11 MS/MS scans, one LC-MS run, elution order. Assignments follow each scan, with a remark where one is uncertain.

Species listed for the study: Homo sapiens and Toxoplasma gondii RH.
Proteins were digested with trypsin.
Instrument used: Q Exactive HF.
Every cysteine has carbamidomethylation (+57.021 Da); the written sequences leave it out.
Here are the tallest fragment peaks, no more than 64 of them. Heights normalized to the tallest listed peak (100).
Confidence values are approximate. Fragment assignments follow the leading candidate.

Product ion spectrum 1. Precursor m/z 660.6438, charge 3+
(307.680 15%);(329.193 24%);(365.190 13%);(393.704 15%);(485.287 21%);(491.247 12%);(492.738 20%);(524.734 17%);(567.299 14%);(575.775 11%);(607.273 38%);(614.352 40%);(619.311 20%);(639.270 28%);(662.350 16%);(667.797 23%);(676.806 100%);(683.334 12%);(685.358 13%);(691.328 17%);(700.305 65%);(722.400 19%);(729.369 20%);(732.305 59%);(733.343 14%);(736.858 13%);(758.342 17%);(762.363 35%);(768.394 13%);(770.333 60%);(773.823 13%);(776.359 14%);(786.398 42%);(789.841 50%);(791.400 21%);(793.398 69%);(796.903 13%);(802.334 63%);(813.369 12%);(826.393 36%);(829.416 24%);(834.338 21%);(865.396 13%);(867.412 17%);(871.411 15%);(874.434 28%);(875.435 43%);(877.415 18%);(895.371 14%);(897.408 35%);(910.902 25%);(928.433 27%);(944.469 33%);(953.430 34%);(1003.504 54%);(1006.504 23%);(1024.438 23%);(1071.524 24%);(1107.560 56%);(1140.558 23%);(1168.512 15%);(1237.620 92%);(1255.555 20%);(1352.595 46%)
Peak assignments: 329.193 = y3 +PGR, 567.299 = y5 +HT, 793.398 = y7 +PE, 953.430 = y8 +C, 1168.512 = y10 +SQ, 1255.555 = y11 +S, 1352.595 = y12 +P, 676.806 = y12^2+, 733.343 = y13^2+ +I, 776.359 = y7-NH3, 667.797 = y12-H2O^2+
Match: TGQEVIPSSQCPEHTPGR (confidence 0.90)

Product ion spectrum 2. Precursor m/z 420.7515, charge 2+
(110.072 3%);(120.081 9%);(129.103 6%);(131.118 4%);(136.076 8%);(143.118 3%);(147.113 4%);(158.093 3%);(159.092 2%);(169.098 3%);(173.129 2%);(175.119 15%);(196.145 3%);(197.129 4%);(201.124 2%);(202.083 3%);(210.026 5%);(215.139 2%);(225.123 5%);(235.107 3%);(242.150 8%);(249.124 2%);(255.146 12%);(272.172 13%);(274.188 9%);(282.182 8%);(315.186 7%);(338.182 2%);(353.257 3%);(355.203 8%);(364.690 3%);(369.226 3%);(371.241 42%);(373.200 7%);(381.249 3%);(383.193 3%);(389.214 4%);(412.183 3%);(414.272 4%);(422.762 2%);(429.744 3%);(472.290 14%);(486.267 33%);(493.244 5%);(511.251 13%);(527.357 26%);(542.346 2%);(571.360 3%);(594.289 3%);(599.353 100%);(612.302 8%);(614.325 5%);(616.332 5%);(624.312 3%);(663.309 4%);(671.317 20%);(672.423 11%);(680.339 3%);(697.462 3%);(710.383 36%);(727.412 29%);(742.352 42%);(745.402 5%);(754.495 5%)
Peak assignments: 175.119 = y1 +R, 272.172 = y2 +P, 371.241 = y3 +V, 486.267 = y4 +D, 599.353 = y5 +I, 727.412 = y6 +Q, 242.150 = b2 +LQ, 158.093 = y1-NH3, 255.146 = y2-NH3, 710.383 = y6-NH3, 355.203 = y6-H2O^2+, 225.123 = b2-NH3, 197.129 = int(VP)
Match: LQIDVPR (confidence 0.99)

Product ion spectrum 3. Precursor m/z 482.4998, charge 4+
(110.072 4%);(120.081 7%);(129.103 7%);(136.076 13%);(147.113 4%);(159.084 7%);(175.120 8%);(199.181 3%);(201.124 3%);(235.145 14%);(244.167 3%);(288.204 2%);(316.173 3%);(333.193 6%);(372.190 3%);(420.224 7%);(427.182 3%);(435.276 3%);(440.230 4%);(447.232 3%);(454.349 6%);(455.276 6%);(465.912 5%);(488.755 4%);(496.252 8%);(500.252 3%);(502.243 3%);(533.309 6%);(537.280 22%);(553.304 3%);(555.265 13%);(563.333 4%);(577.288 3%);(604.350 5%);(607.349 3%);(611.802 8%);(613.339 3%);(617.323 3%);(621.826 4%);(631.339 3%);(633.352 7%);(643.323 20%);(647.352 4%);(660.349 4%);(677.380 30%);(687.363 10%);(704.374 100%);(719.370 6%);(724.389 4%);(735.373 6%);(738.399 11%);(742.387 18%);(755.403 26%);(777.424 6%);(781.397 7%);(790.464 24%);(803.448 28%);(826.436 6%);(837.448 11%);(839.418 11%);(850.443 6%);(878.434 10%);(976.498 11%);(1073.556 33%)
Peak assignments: 175.120 = y1 +R, 333.193 = y3 +AS, 496.252 = y4 +Y, 643.323 = y5 +F, 742.387 = y6 +V, 440.230 = y7^2+ +H, 976.498 = y8 +P, 488.755 = y8^2+, 1073.556 = y9 +P, 537.280 = y9^2+, 724.389 = y6-H2O, 427.182 = int(PDVD), 110.072 = immonium H, 120.081 = immonium F, 136.076 = immonium Y
Match: DAPDVDKLPPHVFYASR (confidence 0.99)

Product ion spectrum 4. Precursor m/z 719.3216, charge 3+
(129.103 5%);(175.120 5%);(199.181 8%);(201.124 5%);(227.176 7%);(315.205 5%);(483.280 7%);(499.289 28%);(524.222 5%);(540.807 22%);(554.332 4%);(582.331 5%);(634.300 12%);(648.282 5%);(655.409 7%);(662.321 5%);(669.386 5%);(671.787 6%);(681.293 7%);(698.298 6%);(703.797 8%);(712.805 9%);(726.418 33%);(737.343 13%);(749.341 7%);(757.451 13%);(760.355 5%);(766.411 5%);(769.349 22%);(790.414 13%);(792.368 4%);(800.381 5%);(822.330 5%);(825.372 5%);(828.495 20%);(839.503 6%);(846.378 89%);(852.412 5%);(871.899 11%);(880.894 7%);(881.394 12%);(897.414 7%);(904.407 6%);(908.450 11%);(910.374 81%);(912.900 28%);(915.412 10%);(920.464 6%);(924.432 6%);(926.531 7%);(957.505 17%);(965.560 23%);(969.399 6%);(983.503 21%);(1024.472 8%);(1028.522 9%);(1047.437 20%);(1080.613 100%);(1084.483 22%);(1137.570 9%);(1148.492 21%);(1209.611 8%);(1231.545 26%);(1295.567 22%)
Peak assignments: 175.120 = y1 +R, 698.298 = y6, 910.374 = y8 +PD, 1047.437 = y9 +H, 524.222 = y9^2+, 1148.492 = y10 +T, 648.282 = y11^2+ +F, 712.805 = y12^2+ +E, 769.349 = y13^2+ +L, 912.900 = y16^2+ +GTE, 201.124 = b2 +LS, 634.300 = y6-CH4SO, 846.378 = y8-CH4SO, 1084.483 = y10-CH4SO, 703.797 = y12-H2O^2+, 737.343 = y13-CH4SO^2+
Match: LSMGTELEFTHPDM(+15.99)SSAMR (confidence 0.55); LSMGTELEFTHPDMSSAM(+15.99)R (confidence 0.40)
Same sequence; the site is what is uncertain.
Another precursor seems to contribute: LLEPGSLGGIPSPAK (2+), giving 227.176 = b2, 315.205 = y3, 499.289 = y5, 726.418 = y8, 839.503 = y9, 926.531 = y10, 1080.613 = y12

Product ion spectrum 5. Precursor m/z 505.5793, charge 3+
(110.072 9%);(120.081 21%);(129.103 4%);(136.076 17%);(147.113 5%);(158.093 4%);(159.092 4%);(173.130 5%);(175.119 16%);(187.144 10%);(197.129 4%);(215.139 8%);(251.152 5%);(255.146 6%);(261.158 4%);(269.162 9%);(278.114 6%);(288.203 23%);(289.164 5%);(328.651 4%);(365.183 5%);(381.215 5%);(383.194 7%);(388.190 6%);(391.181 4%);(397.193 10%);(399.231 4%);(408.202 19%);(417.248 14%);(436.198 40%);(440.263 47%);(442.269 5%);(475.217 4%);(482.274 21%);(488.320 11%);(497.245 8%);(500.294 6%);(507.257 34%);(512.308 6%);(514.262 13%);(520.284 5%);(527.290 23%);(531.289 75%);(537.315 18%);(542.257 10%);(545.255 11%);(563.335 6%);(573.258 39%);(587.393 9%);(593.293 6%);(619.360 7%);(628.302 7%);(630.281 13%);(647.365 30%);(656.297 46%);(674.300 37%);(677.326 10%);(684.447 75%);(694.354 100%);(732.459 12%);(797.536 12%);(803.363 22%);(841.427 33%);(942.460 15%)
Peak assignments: 175.119 = y1 +R, 573.258 = y5, 674.300 = y6 +T, 803.363 = y7 +E, 841.427 = b8, 942.460 = b9 +T, 158.093 = y1-NH3, 255.146 = y2-NH3, 656.297 = y6-H2O, 328.651 = y6-H2O^2+, 269.162 = b3-H2O, 694.354 = b7-H2O
Match: TKGPGDRETDGEPR (confidence 0.90)

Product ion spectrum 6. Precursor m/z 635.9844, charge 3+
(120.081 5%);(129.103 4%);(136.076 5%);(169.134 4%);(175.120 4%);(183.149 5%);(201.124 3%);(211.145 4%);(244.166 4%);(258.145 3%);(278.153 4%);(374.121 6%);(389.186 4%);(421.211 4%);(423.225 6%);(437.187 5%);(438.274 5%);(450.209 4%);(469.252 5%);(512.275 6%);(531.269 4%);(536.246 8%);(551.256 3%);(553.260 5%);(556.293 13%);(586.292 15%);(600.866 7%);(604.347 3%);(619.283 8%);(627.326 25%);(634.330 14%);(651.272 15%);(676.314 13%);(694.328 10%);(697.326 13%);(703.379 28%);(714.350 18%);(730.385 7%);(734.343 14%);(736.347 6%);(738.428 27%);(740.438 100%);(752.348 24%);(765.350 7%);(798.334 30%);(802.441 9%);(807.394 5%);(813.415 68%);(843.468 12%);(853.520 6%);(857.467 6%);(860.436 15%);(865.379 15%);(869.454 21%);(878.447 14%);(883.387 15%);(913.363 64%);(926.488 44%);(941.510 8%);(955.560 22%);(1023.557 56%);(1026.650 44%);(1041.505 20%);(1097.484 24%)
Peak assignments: 423.225 = y3 +FEK, 586.292 = y4 +Y, 714.350 = y5 +Q, 813.415 = y6 +V, 926.488 = y7 +I, 1023.557 = y8 +P, 512.275 = y8^2+, 752.348 = b6, 883.387 = b7 +M, 129.103 = y1-H2O, 258.145 = y2-H2O, 697.326 = y5-NH3, 734.343 = b6-H2O, 865.379 = b7-H2O, 807.394 = b13-NH3^2+, 421.211 = int(YKE), 438.274 = int(PIVQ), 120.081 = immonium F, 136.076 = immonium Y
Match: TYKEETMPIVQYFEK (confidence 0.99)

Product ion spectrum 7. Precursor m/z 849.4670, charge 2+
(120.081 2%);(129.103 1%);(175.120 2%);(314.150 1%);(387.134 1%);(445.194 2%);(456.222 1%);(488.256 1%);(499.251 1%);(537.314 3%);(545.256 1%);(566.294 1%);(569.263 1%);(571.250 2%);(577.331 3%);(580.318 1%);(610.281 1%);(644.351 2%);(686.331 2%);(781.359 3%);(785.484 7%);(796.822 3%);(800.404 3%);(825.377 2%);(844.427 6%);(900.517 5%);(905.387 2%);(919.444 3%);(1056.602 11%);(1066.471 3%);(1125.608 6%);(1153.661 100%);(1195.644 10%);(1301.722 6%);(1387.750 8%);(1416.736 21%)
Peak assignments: 175.120 = y1 +R, 785.484 = y7, 900.517 = y8 +D, 1056.602 = y10 +GV, 1153.661 = y11 +P, 577.331 = y11^2+, 1387.750 = y13 +SF, 120.081 = immonium F
Match: AAAPSFPGVDLSLLSPR (confidence 0.90)

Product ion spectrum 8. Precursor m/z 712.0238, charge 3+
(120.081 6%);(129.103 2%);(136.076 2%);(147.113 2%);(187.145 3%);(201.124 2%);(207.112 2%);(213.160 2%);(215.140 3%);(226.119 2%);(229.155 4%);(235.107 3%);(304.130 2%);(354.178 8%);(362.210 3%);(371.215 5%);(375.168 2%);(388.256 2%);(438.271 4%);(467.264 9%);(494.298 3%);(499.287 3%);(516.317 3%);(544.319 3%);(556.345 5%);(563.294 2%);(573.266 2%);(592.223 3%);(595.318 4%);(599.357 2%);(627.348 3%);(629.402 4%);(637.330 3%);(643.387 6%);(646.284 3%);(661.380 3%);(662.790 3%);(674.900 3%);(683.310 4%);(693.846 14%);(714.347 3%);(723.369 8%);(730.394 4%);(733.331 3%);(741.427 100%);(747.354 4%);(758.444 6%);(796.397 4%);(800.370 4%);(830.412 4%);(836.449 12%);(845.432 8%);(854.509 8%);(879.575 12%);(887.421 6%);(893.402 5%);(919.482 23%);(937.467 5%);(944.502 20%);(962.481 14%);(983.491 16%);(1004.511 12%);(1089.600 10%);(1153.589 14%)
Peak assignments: 147.113 = y1 +K, 494.298 = y4 +TFV, 723.369 = y6 +ND, 836.449 = y7 +L, 983.491 = y8 +M(+15.99), 1153.589 = y10 +GI, 235.107 = b2 +FS, 683.310 = b6, 796.397 = b7 +I, 129.103 = y1-H2O, 229.155 = y2-NH3, 1089.600 = y10-CH4SO, 304.130 = b3-H2O, 893.402 = b8-NH3, 207.112 = a2, 120.081 = immonium F
Match: FSSVFDINAGIM(+15.99)LNDTFVK (confidence 0.99)

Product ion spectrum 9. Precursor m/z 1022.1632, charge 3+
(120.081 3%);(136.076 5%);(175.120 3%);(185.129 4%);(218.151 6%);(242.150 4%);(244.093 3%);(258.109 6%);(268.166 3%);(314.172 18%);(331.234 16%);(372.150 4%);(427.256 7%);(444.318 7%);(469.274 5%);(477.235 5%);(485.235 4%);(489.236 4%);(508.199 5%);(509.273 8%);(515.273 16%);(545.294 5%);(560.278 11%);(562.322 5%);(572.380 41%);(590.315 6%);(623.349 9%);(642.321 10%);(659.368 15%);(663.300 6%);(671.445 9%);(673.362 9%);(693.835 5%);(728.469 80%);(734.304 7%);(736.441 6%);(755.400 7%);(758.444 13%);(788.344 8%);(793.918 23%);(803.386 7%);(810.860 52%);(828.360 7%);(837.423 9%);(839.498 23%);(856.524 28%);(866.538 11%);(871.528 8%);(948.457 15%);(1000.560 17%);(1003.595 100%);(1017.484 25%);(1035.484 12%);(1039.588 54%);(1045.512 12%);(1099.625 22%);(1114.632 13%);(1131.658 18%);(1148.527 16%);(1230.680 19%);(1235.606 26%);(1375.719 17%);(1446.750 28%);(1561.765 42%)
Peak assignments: 218.151 = y2 +AK, 331.234 = y3 +L, 444.318 = y4 +I, 572.380 = y6 +GA, 671.445 = y7 +V, 728.469 = y8 +G, 856.524 = y9 +Q, 1003.595 = y10 +F, 1131.658 = y11 +Q, 185.129 = b2 +LA, 314.172 = b3 +E, 427.256 = b4 +L, 590.315 = b5 +Y, 948.457 = b8 +TEQ, 839.498 = y9-NH3, 1114.632 = y11-NH3, 673.362 = b6-H2O, 1017.484 = b9-H2O, 1148.527 = b10-H2O, 562.322 = a5, 242.150 = int(GAI), 244.093 = int(EN), 258.109 = int(EQ), 372.150 = int(NEQ), 477.235 = int(AELY), 120.081 = immonium F, 136.076 = immonium Y
Match: LAELYTEQSMMTYENEQFQGVGAILAK (confidence 0.99)

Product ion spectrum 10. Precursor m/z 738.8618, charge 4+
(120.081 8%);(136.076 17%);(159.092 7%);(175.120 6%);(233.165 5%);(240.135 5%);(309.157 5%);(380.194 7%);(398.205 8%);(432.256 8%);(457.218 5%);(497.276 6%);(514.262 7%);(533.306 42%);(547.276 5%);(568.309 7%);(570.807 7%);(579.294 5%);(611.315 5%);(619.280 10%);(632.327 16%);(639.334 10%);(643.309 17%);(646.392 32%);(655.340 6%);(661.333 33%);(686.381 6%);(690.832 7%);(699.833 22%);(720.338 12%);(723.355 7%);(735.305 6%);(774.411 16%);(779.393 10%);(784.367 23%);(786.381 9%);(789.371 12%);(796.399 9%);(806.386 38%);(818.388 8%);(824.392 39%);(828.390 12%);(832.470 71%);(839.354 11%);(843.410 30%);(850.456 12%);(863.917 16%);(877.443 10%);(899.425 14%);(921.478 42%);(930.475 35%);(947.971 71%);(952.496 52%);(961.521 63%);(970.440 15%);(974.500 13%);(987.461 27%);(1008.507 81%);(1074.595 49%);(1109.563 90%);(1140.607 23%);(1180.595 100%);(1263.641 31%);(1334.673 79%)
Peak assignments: 175.120 = y1 +R, 432.256 = y3 +EK, 547.276 = y4 +D, 774.411 = y6 +LN, 921.478 = y7 +F, 1008.507 = y8 +S, 1109.563 = y9 +T, 1180.595 = y10 +A, 699.833 = y12^2+ +AM(+15.99), 863.917 = y16^2+, 947.971 = y18^2+ +PA, 632.327 = y18^3+, 661.333 = b7, 824.392 = b8 +Y, 987.461 = b9 +Y, 1334.673 = y12-CH4SO, 690.832 = y12-H2O^2+, 974.500 = y19-H2O^2+, 643.309 = b7-H2O, 806.386 = b8-H2O, 970.440 = b9-NH3, 233.165 = a2, 796.399 = a8, 240.135 = int(APA), 398.205 = int(PAASA), 120.081 = immonium F, 136.076 = immonium Y
Match: FLGQGSAYYAPAASAVAM(+15.99)ATSFLNDEKR (confidence 0.99)

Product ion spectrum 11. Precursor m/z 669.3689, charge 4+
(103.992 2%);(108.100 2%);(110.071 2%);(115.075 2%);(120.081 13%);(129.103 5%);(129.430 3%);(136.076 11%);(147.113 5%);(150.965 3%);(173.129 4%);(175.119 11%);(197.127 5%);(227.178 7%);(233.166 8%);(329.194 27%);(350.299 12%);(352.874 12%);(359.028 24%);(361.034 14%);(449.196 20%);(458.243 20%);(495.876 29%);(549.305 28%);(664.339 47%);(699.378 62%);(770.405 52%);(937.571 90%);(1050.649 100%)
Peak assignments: 175.119 = y1 +R, 329.194 = y3 +PG, 458.243 = y4 +E, 699.378 = y6 +LQ, 770.405 = y7 +A, 937.571 = b9, 1050.649 = b10 +L, 120.081 = immonium F, 136.076 = immonium Y
Match: KGPILTIVDLLDQSYFTALQEPGR (confidence 0.90)